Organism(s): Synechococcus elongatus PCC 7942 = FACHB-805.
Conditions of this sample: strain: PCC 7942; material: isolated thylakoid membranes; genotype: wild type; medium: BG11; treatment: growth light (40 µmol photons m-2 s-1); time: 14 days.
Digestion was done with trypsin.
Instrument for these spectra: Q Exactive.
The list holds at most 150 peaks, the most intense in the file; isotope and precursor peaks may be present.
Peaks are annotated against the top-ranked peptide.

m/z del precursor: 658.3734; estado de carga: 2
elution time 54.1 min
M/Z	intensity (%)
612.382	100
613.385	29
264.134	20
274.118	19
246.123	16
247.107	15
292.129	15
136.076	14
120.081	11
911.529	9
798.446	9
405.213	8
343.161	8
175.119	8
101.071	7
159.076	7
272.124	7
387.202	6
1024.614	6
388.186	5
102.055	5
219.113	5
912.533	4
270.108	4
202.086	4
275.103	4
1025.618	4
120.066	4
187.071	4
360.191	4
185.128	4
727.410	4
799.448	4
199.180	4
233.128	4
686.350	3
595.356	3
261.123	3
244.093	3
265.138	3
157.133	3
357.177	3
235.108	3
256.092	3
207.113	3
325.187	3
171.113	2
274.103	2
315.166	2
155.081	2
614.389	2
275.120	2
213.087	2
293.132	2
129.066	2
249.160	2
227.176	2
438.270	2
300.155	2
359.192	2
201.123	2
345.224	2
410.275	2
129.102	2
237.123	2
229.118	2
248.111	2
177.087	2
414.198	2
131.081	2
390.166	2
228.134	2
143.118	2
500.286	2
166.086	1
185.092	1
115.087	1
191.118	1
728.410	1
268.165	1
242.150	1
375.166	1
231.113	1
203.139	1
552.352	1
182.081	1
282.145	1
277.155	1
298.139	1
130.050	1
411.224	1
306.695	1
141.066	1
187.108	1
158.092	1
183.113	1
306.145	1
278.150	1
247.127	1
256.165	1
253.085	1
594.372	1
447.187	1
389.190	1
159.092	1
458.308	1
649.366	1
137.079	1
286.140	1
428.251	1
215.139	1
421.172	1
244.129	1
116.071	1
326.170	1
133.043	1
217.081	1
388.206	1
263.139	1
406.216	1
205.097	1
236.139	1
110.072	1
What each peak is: 175.119: y1, 345.224: y3, 458.308: y4, 612.382: y6, 306.695: y6++, 727.410: y7, 798.446: y8, 911.529: y9, 1024.614: y10, 292.129: b2, 405.213: b3, 158.092: y1-NH3, 595.356: y6-NH3, 274.118: b2-H2O, 275.103: b2-NH3, 387.202: b3-H2O, 388.186: b3-NH3, 500.286: b4-H2O, 686.350: b6-H2O, 101.071: a1, 264.134: a2, 649.366: precursor-H2O++, 143.118: int. GL-CO, 155.081: int. PG, 157.133: int. IA-CO, 159.076: int. AD-CO, 171.113: int. GL, 185.092: int. DP-CO, 185.128: int. IA, 187.071: int. AD, 199.180: int. II-CO, 213.087: int. DP, 227.176: int. II, 228.134: int. GLG, 249.160: int. YI-CO, 268.165: int. PGL, 270.108: int. DPG, 277.155: int. YI, 300.155: int. IAD, 325.187: int. PGLG, 438.270: int. PGLGI, 136.076: Y immonium, 137.079: Y immonium isotope, 265.138: a2 isotope, 275.120: b2-H2O isotope, 293.132: b2 isotope, 388.206: b3-H2O isotope, 389.190: b3-NH3 isotope, 406.216: b3 isotope, 613.385: y6 isotope, 614.389: y6 2nd isotope, 728.410: y7 isotope, 799.448: y8 isotope, 912.533: y9 isotope, 1025.618: y10 isotope
Top candidate: QYIIADPGLGIR, 99%
Modified residues: none; Molecular formula: C60H98N16O17; Calculated monoisotopic mass: 1314.7296 Da; Explained intensity: 68%; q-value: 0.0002; Order taken from the database: Q1-Y2, P7-G8, G10-I11